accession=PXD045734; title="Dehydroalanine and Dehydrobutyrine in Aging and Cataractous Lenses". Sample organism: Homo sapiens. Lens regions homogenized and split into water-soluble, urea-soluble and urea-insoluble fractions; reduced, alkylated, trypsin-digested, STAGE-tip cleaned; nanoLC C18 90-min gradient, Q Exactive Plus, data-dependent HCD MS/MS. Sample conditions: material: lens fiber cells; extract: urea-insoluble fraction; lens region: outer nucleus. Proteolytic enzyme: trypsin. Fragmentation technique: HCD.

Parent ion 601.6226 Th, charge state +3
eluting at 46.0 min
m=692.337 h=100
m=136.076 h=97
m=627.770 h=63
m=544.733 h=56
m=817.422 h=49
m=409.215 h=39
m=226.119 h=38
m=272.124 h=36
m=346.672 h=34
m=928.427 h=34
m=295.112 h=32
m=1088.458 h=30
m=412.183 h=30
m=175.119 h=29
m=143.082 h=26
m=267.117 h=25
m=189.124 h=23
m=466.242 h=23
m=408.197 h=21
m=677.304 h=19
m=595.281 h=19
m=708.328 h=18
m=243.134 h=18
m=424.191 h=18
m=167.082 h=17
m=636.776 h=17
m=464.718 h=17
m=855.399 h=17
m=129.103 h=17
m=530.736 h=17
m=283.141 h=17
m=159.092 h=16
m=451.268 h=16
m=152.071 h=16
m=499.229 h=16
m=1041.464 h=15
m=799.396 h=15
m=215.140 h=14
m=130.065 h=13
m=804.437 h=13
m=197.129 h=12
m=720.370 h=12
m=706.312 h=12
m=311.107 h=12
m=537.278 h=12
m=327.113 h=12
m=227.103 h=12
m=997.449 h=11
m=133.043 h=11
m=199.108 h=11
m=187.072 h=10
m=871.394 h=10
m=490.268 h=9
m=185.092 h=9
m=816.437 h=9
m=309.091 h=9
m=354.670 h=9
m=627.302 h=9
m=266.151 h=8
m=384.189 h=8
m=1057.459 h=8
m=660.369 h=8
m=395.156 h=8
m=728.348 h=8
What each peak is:
- 175.12: y1+
- 466.24: y3+
- 595.28: y4+
- 692.34: y5+
- 346.67: y5++
- 855.40: y6+
- 1041.46: y8+
- 311.11: b2+
- 424.19: b3+
- 537.28: b4+
- 283.14: int(PQG)
- 412.18: int(PQGE)
- 136.08: Imm-Y
Top candidate: M(ox)YILPQGEYPEYQR (95%); MYILP(ox)QGEYPEYQR (5%)
Modified residues: oxidation on M1 | Elemental formula: C82H119N19O25S | Precursor error: +6.3 ppm | Share of listed intensity explained: 31% | Cleavages seen: 9 of 13 | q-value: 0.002 | Organism: Homo sapiens | Precursor neutral mass: 1801.846 Da | Termini: one end was not made by the enzyme | Stretches of unproven order: M1-Y2, P5-Q6, G7-E8, Y12-Q13